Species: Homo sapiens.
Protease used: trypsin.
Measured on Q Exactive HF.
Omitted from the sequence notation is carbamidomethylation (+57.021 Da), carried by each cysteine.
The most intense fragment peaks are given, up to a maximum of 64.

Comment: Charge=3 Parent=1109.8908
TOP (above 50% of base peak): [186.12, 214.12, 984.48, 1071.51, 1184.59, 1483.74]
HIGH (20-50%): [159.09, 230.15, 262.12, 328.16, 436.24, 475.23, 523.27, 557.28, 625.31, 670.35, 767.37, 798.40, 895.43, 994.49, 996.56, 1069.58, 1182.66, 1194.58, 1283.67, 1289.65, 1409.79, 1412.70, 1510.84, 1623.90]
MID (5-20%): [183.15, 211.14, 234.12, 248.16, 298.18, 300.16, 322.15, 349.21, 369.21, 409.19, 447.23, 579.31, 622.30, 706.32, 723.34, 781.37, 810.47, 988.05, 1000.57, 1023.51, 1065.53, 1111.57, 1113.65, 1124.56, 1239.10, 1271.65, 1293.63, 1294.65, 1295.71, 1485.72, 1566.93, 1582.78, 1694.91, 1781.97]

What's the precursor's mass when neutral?
3326.651 Da, which is the difference m/z − 1.00728 multiplied by 3.

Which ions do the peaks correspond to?
y2 = 248.16, y3 = 349.21, y4 = 436.24, y5 = 523.27, y6 = 670.35, y7 = 798.40, y8 = 984.48, y9 = 1071.51, y10 = 1184.59, y11 = 1283.67, y12 = 1412.70, y13 = 1483.74, y22^2 = 1239.10, b2 = 214.12, b3 = 328.16, b4 = 475.23, b5 = 622.30, b6 = 723.34, y2-18 = 230.15, y7-17 = 781.37, y23-17^2 = 1294.65, b6-17 = 706.32, b28-17^2 = 1582.78, a2 = 186.12, a4 = 447.23, int PI-28 = 183.15, int PI = 211.14, int NF-28 = 234.12, int NF = 262.12, int VAE = 300.16, int PIGT = 369.21, int NFF = 409.19, immonium W = 159.09

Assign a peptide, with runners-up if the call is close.
NVNFFTKPPIGTWDQVAEVLSWQFSSTTK
Match confidence: very strong, 99%

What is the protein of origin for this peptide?
Signal transducer and activator of transcription 3 (STAT3, P40763), residues 489 to 517.

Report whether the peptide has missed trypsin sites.
No missed cleavages.

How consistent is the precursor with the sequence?
-3.2 ppm, based on a calculated m/z of 1109.8943.

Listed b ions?
b2, b3, b4, b5 and b6.